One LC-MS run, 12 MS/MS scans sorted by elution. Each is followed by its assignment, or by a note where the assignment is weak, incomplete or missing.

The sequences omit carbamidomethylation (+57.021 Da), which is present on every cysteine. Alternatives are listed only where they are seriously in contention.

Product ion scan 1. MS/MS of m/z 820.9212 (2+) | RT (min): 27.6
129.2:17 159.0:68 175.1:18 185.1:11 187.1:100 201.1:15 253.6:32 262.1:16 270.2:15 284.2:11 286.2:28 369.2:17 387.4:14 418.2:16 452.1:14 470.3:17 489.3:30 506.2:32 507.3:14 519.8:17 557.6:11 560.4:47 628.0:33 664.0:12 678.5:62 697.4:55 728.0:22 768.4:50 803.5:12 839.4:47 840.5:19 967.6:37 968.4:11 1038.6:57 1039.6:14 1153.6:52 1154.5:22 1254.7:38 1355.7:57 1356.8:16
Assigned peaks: y1 at 175.1, y2 at 262.1, y4 at 418.2, y5 at 489.3, y6 at 560.4, y7 at 697.4, y8 at 768.4, y9 at 839.4, y10 at 967.6, y11 at 1038.6, y11 2+ at 519.8, y12 at 1153.6, y13 at 1254.7, y13 2+ at 628.0, y14 at 1355.7, y14 2+ at 678.5, y15 2+ at 728.0, b2 at 187.1, b3 at 286.2, b4 at 387.4, b4-H2O at 369.2, b5-H2O at 470.3, a2 at 159.0, y9 iso1 at 840.5, y10 iso1 at 968.4, y11 iso1 at 1039.6, y12 iso1 at 1154.5, y14 iso1 at 1356.8
Likeliest peptide: SVVTTDAQAAHAAGVSR (prob. 99%)
Elemental formula: C67H113N23O25; Mass error: +0.0 ppm

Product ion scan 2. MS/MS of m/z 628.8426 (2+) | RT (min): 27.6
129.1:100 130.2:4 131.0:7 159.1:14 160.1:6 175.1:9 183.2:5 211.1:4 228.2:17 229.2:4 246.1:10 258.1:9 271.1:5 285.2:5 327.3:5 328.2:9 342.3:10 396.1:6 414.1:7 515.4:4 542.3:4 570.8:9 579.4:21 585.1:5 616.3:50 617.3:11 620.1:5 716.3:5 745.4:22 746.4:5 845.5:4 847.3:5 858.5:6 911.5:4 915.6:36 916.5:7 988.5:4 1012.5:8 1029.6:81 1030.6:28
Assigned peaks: y1 at 175.1, y2 at 246.1, y5 at 616.3, y6 at 745.4, y7 at 858.5, y8 at 915.6, y9 at 1029.6, y9 2+ at 515.4, y10 2+ at 579.4, b2 at 228.2, b3 at 342.3, y9-NH3 at 1012.5, b2-NH3 at 211.1, y5 iso1 at 617.3, y6 iso1 at 746.4, y8 iso1 at 916.5, y9 iso1 at 1030.6
Likeliest peptide: VKNGLEPCIAR (prob. 99%)
Elemental formula: C53H93N17O16S; Mass error: -0.0 ppm

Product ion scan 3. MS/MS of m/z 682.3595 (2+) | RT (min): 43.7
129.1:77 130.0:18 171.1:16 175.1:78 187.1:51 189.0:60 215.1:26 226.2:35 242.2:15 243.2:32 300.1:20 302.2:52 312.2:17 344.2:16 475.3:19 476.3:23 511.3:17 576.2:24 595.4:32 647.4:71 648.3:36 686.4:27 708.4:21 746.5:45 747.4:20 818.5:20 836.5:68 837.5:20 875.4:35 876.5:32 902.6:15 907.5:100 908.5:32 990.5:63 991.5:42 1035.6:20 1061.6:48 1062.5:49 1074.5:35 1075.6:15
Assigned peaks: y1 at 175.1, y4 at 595.4, y5 at 708.4, y6 at 836.5, y7 at 907.5, y8 at 1035.6, b2 at 215.1, y2-NH3 at 344.2, y6-H2O at 818.5, b3-NH3 at 312.2, b5-NH3 at 511.3, a2 at 187.1, y6 iso1 at 837.5, y7 iso1 at 908.5
Likeliest peptide: DVNKAQIYAWR (prob. 99%)
Elemental formula: C62H94N18O17; Mass error: +0.0 ppm

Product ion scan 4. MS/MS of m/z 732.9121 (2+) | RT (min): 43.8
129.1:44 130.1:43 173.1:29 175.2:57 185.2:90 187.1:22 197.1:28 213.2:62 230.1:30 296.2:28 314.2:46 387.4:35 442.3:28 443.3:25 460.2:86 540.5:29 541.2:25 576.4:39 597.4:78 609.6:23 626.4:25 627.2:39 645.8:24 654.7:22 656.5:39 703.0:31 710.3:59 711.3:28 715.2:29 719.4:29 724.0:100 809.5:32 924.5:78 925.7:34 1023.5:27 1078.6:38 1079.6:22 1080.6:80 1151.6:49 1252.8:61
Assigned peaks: y1 at 175.2, y4 at 460.2, y5 at 597.4, y6 at 710.3, y7 at 809.5, y8 at 924.5, y9 at 1023.5, y10 at 1080.6, y11 at 1151.6, y11 2+ at 576.4, y12 at 1252.8, y12 2+ at 627.2, b2 at 213.2, b3 at 314.2, b5 at 442.3, b7 at 656.5, b3-H2O at 296.2, a2 at 185.2, precursor-H2O 2+ at 724.0, y6 iso1 at 711.3
Likeliest peptide: LVTAGVDVLHPSTR (prob. 99%)
Elemental formula: C64H109N19O20; Mass error: +0.0 ppm

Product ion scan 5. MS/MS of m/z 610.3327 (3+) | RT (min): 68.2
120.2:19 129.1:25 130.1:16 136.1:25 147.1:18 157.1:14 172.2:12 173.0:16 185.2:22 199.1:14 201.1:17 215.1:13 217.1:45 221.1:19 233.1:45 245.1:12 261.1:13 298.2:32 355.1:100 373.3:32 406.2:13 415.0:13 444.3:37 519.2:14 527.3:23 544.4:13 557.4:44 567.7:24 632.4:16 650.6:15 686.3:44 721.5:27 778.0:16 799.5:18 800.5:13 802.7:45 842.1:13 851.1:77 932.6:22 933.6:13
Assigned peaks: y3 at 373.3, y4 at 444.3, y5 at 557.4, y6 at 686.3, y7 at 799.5, y1-H2O at 157.1
Likeliest peptide: VKAQEIMTELEIAPTR (prob. 90%)
Elemental formula: C79H137N21O26S; Mass error: -0.1 ppm

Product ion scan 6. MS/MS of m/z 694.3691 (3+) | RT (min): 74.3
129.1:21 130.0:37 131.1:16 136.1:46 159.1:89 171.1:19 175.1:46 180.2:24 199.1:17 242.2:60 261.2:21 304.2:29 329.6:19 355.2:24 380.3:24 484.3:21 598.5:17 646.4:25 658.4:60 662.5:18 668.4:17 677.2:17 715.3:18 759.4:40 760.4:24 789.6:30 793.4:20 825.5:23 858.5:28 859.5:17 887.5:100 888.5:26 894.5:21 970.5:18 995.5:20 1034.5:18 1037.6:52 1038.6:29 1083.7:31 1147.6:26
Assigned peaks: y1 at 175.1, y2 at 304.2, y5 at 658.4, y5 2+ at 329.6, y6 at 759.4, y6 2+ at 380.3, y7 at 858.5, b9 at 1037.6, immonium W at 159.1, y6 iso1 at 760.4, y7 iso1 at 859.5, b9 iso1 at 1038.6
Likeliest peptide: ADLLRPWANWVTPKEER (prob. 90%)
Elemental formula: C95H145N27O26; Mass error: +0.0 ppm

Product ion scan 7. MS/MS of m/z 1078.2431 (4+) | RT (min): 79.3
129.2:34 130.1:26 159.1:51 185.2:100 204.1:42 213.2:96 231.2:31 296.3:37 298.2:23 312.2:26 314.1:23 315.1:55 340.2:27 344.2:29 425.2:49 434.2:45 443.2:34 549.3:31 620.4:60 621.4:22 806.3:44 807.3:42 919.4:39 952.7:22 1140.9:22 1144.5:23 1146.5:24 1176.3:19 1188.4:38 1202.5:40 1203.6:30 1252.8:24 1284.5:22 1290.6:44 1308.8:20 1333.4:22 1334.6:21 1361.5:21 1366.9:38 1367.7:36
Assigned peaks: y2 at 204.1, y4 at 434.2, y5 at 549.3, y6 at 620.4, y7 at 806.3, y8 at 919.4, y11 at 1202.5, y21 2+ at 1176.3, y36 3+ at 1366.9, b2 at 213.2, b3 at 314.1, b4 at 443.2, y1-H2O at 129.2, b4-H2O at 425.2, a2 at 185.2, immonium W at 159.1, y6 iso1 at 621.4, y11 iso1 at 1203.6
Likeliest peptide: LVTEIEGAWKPDQYSNQM(ox)GPESHYETTGPEIWADTEGK (prob. 90%)
Elemental formula: C189H277N47O67S; Mass error: -0.0 ppm

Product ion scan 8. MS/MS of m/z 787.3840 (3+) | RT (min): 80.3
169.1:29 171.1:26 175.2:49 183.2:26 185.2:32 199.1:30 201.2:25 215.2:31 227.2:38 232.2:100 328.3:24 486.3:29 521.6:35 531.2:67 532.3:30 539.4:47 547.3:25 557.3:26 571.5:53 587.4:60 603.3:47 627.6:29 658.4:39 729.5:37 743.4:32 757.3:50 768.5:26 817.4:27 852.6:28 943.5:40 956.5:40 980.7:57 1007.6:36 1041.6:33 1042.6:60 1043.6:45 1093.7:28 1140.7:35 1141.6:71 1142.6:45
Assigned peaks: y1 at 175.2, y5 at 587.4, y9 at 1007.6, y21 3+ at 768.5, b2 at 171.1, b7 at 743.4, b10 at 1042.6, b11 at 1141.6, b11 2+ at 571.5, b21 2+ at 1093.7, b10 iso1 at 1043.6, b11 iso1 at 1142.6
Likeliest peptide: GISNFHSPSDVIVDASM(ox)PAMIR (prob. 50%) / GISNFHSPSDVIVDASMPAM(ox)IR (prob. 40%)

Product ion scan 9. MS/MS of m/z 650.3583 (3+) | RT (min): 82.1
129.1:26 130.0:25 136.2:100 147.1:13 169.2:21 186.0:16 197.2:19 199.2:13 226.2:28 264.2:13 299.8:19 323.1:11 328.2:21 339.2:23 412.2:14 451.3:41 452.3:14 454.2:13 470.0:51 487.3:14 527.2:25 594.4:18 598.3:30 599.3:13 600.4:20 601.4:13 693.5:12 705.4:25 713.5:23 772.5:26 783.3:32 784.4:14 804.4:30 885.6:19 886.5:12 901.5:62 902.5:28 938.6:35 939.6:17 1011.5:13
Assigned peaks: y1 at 147.1, y5 at 487.3, y6 at 600.4, y7 at 713.5, y9 at 938.6, y9 2+ at 470.0, b3 at 323.1, b5 at 527.2, b5 2+ at 264.2, b6 at 598.3, b6 2+ at 299.8, b8 at 783.3, b10 at 1011.5, y1-H2O at 129.1, y3-NH3 or b7 2+ at 328.2, b6 iso1 at 599.3, b8 iso1 at 784.4, y9 iso1 at 939.6
Likeliest peptide: HANFGAGQIDPQLLAAVVK (prob. 99%)
Elemental formula: C88H141N25O25; Mass error: +0.0 ppm

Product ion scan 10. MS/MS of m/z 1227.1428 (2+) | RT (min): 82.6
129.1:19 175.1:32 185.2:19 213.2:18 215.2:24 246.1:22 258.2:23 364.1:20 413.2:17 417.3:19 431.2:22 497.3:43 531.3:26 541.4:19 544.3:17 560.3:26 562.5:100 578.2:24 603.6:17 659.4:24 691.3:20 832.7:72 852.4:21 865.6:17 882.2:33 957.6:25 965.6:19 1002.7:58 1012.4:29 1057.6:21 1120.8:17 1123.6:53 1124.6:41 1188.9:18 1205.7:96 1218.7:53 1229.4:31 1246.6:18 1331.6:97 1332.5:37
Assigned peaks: y1 at 175.1, y4 at 497.3, y8 at 852.4, y11 at 1123.6, y11 2+ at 562.5, y16 2+ at 832.7, y17 2+ at 882.2, b2 at 215.2, b4 at 431.2, b5 at 578.2, b6 at 691.3, b4-H2O at 413.2, b5-H2O at 560.3, y11 iso1 at 1124.6
Likeliest peptide: TLSEFIVPTINDAAEAAGRPQPR (prob. 90%)
Elemental formula: C107H173N31O35; Mass error: +0.0 ppm

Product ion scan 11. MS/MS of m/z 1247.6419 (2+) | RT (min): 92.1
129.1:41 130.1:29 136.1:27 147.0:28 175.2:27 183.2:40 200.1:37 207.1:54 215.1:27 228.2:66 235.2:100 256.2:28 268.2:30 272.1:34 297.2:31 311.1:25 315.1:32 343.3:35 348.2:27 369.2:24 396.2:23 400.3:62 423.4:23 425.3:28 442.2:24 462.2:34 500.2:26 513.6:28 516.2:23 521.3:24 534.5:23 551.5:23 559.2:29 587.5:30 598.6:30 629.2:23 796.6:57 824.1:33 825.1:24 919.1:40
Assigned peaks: y1 at 147.0, y3 at 423.4, y4 at 551.5, y16 2+ at 919.1, b2 at 235.2, b3 at 348.2, b4 at 462.2, b5 at 559.2, y1-H2O at 129.1, a2 at 207.1, immonium Y at 136.1
Likeliest peptide: SFLNPVPHVSFVYGADNVQYLK (prob. 90%)
Elemental formula: C118H172N28O32; Mass error: +0.0 ppm

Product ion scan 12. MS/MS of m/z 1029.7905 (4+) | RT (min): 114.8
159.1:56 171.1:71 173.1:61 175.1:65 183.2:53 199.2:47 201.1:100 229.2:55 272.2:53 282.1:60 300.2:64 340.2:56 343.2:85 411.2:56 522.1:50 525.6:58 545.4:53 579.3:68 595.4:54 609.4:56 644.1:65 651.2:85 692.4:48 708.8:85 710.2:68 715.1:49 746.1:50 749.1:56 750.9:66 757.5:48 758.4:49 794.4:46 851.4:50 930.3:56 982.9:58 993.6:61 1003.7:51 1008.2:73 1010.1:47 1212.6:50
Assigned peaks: y1 at 175.1, y4 at 522.1, y5 at 609.4, y7 at 794.4, y8 at 851.4, y11 at 1212.6, b2 at 201.1, b3 at 300.2, a2 at 173.1, a3 at 272.2
Likeliest peptide: EAVAALGGDPNKVNPLAPAELVIDHSVILDVFGNASAFER (prob. 60%)

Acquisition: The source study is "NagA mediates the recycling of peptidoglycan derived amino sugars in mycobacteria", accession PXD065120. Taxon: Mycolicibacterium smegmatis. The sample: material: whole cells; medium: Middlebrook 7H9; time: mid-exponential phase (OD600 0.8); genotype: wild type. Peptides were generated by digestion with trypsin. The peptides were measured on Orbitrap Fusion. Fragment masses are of low resolution, good to about 0.5 m/z.